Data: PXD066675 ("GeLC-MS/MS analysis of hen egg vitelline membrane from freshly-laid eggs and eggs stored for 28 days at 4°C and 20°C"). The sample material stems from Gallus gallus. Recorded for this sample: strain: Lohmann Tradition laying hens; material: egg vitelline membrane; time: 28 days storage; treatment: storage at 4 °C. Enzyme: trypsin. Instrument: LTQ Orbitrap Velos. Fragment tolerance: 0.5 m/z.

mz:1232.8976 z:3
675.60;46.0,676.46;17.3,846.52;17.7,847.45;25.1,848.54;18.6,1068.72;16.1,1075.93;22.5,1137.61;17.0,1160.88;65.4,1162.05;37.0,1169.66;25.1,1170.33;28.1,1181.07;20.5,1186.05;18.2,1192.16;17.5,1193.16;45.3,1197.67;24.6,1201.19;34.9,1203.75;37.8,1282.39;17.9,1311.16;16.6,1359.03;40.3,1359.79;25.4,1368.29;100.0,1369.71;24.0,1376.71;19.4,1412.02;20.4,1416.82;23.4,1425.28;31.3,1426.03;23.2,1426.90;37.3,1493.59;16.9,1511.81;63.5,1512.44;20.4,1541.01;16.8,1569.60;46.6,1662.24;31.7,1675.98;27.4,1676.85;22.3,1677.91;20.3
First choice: SEKSQGGGDDTAANNIQFRC(+57.02)SDEAVLVGDGLSWGR, probability 90%
Mods: carbamidomethylation on C20 | Monoisotopic mass: 3695.6870 Da | Share of listed intensity explained: 29% | Bonds covered: 6 of 34 | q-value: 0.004 | From protein: Vitelline membrane outer layer protein 1 (VMO1, P41366) | Residues: 111-145 | Organism: Gallus gallus | Order not fixed by the main ion series: S1-Q5, G7-D9, D10-D22, E23-V27, G28-D29, G30-R35
Assigned peaks:
675.60,y6
676.46,y6 iso1
846.52,b9
847.45,y8 or b24 3+
1170.33,b22 2+
1359.03,y13
1416.82,b27-H2O 2+
1426.03,b27 2+
1511.81,b29 2+
1541.01,y29 2+
1569.60,y30 2+